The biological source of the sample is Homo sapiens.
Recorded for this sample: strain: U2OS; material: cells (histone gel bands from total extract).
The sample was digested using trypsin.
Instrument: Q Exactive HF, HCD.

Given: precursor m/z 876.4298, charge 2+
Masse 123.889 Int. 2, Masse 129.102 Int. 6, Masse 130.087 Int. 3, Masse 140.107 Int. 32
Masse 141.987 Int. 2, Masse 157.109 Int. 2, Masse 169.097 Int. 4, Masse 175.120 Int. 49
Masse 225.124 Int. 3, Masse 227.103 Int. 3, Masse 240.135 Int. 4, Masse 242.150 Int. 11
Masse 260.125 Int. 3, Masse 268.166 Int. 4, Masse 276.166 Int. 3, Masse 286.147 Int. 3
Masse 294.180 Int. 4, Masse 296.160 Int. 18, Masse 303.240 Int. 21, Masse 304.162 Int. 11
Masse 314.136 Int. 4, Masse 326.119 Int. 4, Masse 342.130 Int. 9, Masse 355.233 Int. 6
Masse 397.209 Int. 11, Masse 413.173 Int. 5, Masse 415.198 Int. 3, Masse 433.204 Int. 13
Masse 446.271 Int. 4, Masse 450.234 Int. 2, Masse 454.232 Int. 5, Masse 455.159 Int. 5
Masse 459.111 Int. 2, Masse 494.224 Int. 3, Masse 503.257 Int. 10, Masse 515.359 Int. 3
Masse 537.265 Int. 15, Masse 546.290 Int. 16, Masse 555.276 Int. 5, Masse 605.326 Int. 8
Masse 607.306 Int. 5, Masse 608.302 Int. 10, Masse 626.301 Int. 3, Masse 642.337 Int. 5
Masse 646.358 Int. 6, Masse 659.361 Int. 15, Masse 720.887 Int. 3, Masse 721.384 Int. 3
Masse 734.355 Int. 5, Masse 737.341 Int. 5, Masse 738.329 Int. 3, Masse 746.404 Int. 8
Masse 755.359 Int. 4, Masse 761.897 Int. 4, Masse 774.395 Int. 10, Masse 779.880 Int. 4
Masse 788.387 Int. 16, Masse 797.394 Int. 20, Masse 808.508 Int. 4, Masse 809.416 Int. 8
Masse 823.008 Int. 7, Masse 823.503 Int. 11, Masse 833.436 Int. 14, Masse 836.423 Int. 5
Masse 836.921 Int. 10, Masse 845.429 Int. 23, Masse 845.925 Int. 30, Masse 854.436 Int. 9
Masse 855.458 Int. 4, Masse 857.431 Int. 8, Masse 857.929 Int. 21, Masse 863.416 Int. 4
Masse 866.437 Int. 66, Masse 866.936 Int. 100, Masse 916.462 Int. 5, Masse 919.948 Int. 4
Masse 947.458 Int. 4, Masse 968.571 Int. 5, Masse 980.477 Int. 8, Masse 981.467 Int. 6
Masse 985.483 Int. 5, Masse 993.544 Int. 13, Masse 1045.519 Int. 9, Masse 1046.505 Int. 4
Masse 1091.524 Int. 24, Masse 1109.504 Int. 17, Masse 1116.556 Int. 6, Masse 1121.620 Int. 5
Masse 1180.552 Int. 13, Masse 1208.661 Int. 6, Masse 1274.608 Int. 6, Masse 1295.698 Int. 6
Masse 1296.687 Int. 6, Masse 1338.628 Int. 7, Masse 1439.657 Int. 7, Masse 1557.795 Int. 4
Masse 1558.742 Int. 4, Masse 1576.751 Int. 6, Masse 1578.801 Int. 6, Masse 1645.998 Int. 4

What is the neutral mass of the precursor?
The m/z less the proton mass (1.00728), all multiplied by 2, is 1750.845 Da.

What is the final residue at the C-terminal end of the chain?
R = arginine.

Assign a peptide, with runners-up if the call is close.
QK[Propionyl]TGTAEM[Oxidation]SSILEER (90%)

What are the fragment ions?
157.109 = y1-H2O+ | 175.120 = y1+ | 260.125 = internal TGT | 286.147 = y2-H2O+ | 296.160 = b2-NH3+ | 304.162 = y2+ | 397.209 = b3-NH3+ | 415.198 = y3-H2O+ | 433.204 = y3+ | 454.232 = b4-NH3+ | 546.290 = y4+ | 555.276 = b5-NH3+ | 642.337 = y5-NH3+ | 659.361 = y5+ | 746.404 = y6+ | 755.359 = b7-NH3+ | 833.436 = y7+ | 980.477 = y8+ | 1045.519 = y9-CH4SO+ | 1091.524 = y9-H2O+ | 1109.504 = y9+ | 1116.556 = y10-CH4SO+ | 1180.552 = y10+ | 1338.628 = y12+ | 1439.657 = y13+

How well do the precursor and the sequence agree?
The mass error is +2.5 ppm, as the calculated m/z is 876.4276.

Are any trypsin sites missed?
Missed cleavages: none.

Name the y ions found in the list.
y1, y2, y3, y4, y5, y6, y7, y8, y9, y10, y12 and y13.